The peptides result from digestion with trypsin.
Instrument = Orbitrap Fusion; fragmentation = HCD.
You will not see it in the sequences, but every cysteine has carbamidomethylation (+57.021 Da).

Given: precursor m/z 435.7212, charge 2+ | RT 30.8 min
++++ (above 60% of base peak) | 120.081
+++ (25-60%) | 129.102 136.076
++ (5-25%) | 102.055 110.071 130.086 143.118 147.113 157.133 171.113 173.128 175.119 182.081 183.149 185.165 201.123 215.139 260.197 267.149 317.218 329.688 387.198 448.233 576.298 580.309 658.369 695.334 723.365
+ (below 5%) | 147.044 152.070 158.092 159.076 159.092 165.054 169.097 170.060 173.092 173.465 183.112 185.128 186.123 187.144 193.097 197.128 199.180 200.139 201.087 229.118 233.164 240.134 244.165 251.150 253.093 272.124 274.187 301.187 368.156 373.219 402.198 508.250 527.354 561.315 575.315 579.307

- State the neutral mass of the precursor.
  Evaluating 2 × (m/z − 1.00728) gives 869.428 Da.

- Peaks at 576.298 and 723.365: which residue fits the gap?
  gap=147.067; residue=phenylalanine (F); residue mass=147.068

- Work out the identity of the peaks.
  147.11	y1 +K
260.20	y2 +L
317.22	y3 +G
576.30	y6 +GSD
723.37	y7 +F
129.10	y1-18
130.09	y1-17
267.15	a2
120.08	imm F

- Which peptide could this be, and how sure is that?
  * FFGSDGLK (confidence 98%)

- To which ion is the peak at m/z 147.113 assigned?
  m/z 147.113 = y1; the last residue (K), charge 1+.

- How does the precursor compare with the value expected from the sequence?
  The m/z calculates to 435.7214, so the error is -0.5 ppm.